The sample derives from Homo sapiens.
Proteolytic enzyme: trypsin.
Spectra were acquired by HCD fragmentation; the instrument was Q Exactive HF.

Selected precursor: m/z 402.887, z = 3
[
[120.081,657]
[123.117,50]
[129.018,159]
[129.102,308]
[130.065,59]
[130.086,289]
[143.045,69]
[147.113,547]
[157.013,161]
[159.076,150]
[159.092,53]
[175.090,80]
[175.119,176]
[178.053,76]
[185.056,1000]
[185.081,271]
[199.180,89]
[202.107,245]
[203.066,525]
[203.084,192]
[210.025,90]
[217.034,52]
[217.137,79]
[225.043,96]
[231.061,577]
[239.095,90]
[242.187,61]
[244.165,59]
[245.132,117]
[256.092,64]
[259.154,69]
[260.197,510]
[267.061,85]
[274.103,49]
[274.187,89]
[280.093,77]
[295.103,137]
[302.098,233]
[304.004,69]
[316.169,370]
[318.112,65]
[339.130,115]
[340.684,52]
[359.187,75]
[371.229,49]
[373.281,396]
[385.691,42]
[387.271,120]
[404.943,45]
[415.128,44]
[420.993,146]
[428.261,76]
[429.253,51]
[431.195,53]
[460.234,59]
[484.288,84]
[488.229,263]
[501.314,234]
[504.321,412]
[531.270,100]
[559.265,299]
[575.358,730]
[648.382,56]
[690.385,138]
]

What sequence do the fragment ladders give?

The precursor m/z of 402.887 at charge 3+ translates to a neutral mass of 1205.639 Da.

y-ion series, C-terminus onward, starting at 19.018 (water plus a proton):
y1 175.119: +156.101 = R
y2 274.187: +99.068 = V
y3 387.271: +113.084 = L/I
y4 501.314: +114.043 = N
y5 648.382: +147.068 = F
Between the last y ion and the whole peptide (MH+): 558.26 = a gap, left open

b ions: N-terminus first, starting mass one proton (1.007):
b ion 359.187: +358.180 = a gap, left open
b ion 488.229: +129.042 = E
b ion 559.265: +71.036 = A

The steps fix (358.180 Da)EAFNLVR, where a mass stands for residues that they leave open. Read L as L or I.

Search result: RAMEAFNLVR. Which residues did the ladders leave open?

358.180 = RAM (calculated 358.179)
Whole peptide: calculated 1205.634 Da, measured 1205.639.

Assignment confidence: confident, 99%
Peak identities: immonium F at 120.081; b5 at 559.265; b4 at 488.229; y4 at 501.314; y1 at 175.119; y3 at 387.271; a5 at 531.270; y2 at 274.187; y4-NH3 at 484.288; b3 at 359.187; a4 at 460.234; y5 at 648.382
Probable second peptide in the scan: DDAMLLK (2+), giving y1 at 147.113; b2 at 231.061; y2 at 260.197; b3 at 302.098; y3 at 373.281; y4 at 504.321; y5 at 575.358; y6 at 690.385